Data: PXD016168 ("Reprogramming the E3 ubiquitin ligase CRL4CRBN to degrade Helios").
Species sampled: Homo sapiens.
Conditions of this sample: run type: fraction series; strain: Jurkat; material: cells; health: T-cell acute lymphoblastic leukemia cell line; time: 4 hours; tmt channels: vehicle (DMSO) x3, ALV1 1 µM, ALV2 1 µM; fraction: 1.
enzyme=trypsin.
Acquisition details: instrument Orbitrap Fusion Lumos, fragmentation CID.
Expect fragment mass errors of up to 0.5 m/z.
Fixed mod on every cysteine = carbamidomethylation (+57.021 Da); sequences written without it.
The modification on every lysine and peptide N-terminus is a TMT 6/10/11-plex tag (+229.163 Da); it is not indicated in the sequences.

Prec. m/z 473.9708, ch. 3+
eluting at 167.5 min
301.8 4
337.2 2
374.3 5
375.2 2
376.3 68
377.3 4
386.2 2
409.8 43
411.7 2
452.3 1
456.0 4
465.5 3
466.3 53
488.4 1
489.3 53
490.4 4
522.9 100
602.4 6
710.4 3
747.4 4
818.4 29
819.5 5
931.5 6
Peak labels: 376.3 [y1 +K]; 489.3 [y2 +L]; 602.4 [y3 +L]; 301.8 [y3 2+]; 747.4 [b5]; 374.3 [b5 2+]; 818.4 [b6 +A]; 409.8 [b6 2+]; 931.5 [b7 +L]; 466.3 [b7 2+]; 522.9 [b8 2+ +L]; 377.3 [y1 M+1]; 490.4 [y2 M+1]; 819.5 [b6 M+1]
Peptide matches: {"VFAAEALLK": "confident"}
Monoisotopic mass: 1418.8903 Da; Precursor error: +0.2 ppm; Cleavages seen: 4 of 8; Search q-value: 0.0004; From protein: Chromobox protein homolog 8 (CBX8, Q9HC52); Organism: Homo sapiens; Order not shown by the fragments: V1-E5